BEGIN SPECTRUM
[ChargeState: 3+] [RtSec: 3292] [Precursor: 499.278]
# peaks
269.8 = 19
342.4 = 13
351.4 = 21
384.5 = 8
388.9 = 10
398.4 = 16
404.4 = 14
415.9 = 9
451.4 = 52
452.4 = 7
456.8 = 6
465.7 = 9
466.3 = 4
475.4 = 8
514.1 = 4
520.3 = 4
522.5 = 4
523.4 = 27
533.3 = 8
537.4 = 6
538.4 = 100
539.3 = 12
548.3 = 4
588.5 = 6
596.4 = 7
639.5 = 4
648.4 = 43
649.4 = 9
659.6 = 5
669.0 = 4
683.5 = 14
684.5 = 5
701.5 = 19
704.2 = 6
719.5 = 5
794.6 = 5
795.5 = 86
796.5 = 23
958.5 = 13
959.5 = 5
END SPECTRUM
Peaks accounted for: y1 (451.4) | y2 (538.4) | y2++ (269.8) | y3 (701.5) | y3++ (351.4) | b1 (404.4) | b2 (533.3) | b3 (648.4) | b4 (795.5) | b4++ (398.4) | b5 (958.5) | b6++ (523.4) | y2-H2O (520.3) | y3-H2O (683.5) | y4-H2O++ (415.9) | y1 isotope (452.4) | y2 isotope (539.3) | b3 isotope (649.4) | b4 isotope (796.5) | b5 isotope (959.5)
Peptide call: (itraq8)-VEDFYSK(itraq8)
Conf.: 99%
Modified residues: an iTRAQ 8-plex tag on the N-terminus and an iTRAQ 8-plex tag on K7
Share of listed intensity explained: 80%
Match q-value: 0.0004
Neutral mass: 1494.812 Da
Order not fixed by the main ion series: none

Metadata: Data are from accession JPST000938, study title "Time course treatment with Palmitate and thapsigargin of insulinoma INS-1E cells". The sample was taken from Rattus rattus. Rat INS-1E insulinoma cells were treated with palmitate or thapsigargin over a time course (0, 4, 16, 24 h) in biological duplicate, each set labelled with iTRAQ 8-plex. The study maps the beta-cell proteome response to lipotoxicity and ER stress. Sample details: material: INS-1E insulinoma cells; strain: INS-1E. Digestion was done with trypsin. Acquired on LTQ Orbitrap Velos with CID. Low-resolution MS/MS; allow 0.5 m/z on fragment masses.